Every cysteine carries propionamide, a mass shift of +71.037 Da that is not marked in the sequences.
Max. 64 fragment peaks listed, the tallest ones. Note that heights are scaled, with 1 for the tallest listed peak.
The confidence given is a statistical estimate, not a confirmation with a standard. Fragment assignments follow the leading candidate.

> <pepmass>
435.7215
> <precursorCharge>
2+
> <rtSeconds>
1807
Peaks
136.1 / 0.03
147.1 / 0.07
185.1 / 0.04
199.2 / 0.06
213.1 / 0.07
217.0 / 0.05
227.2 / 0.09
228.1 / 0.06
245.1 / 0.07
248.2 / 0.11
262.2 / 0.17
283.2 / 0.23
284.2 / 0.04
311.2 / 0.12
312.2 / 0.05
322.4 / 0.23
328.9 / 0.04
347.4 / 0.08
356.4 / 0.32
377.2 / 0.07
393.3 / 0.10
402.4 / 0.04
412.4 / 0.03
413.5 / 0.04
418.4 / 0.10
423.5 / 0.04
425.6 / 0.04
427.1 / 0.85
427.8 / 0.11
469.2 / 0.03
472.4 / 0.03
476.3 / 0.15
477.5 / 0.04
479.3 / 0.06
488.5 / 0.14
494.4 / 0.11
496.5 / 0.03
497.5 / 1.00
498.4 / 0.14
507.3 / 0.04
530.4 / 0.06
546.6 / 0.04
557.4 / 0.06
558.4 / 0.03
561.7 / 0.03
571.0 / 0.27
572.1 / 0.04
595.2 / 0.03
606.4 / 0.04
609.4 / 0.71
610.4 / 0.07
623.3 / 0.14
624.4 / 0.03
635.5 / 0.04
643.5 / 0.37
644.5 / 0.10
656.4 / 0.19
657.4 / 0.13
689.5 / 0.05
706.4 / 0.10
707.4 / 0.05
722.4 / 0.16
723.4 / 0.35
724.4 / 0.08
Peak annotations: {"y2+ +TK": 248.2, "y3+ +V": 347.4, "y4+ +F": 494.4, "y5+ +D": 609.4, "y6+ +N": 723.4, "b2+ +FN": 262.2, "b3+ +D": 377.2, "b5+ +FV": 623.3, "y4-H2O+": 476.3, "b2-NH3+": 245.1, "b4-NH3+": 507.3, "b5-NH3+": 606.4, "y6-NH3+ or b6-H2O+": 706.4, "parent-H2O++": 427.1, "y4-H2O+ isotope": 477.5, "y5+ isotope": 610.4, "b5+ isotope": 624.4}
First choice: FNDFVTK
Confidence: very strong, 99%
Calculated monoisotopic mass: 869.4283 Da
Error: +0.1 ppm
Matched intensity: 38%
Cleavages seen: 5 of 6
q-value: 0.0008
Measured neutral mass: 869.428 Da
Residues whose order the peaks leave open: T6-K7

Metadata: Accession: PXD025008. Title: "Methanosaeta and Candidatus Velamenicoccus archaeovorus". Recorded for this sample: run type: fraction series; organism: Methanosaeta and Candidatus Velamenicoccus archaeovorus (enrichment culture); material: cells; medium: methanogenic medium with limonene as carbon source; fraction: gel slice 10. The proteins were cleaved with trypsin. Recorded with CID fragmentation (instrument: LTQ Orbitrap Velos). Expect fragment mass errors of up to 0.5 m/z.